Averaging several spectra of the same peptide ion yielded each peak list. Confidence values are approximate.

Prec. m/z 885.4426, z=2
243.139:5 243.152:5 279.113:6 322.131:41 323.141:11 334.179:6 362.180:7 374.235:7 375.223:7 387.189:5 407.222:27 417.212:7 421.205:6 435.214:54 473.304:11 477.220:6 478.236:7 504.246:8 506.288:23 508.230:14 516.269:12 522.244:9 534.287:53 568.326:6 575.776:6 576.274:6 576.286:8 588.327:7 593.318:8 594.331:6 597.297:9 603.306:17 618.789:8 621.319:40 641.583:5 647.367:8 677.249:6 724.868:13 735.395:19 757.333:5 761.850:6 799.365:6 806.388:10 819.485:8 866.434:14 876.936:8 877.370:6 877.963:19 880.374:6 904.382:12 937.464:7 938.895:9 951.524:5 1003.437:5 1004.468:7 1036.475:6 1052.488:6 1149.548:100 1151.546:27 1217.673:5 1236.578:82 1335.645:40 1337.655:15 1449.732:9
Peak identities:
  374.235 y3
  473.304 y4
  588.327 y5
  735.395 y6
  866.434 y7
  937.464 y8
  1052.488 y9
  1149.548 y10
  1236.578 y11
  618.789 y11^2
  1335.645 y12
  724.868 y13^2
  806.388 y14^2
  322.131 b3
  435.214 b4
  534.287 b5
  621.319 b6
  417.212 b4-H2O
  516.269 b5-H2O
  603.306 b6-H2O
  407.222 a4
  506.288 a5
  593.318 a6
  279.113 int(MF)
  677.249 int(PDAMFD)
  594.331 a6 iso1
Candidates:
1) TGYIVSPDAMFDVQVK: 99%
Mods: none; Elemental formula: C80H124N18O25S; Intensity explained: 67%; Bonds covered: 12 of 15; Order not shown by the fragments: T1-G2, Q14-K16

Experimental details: The sample material stems from Zea mays. Fragmentation technique: CID.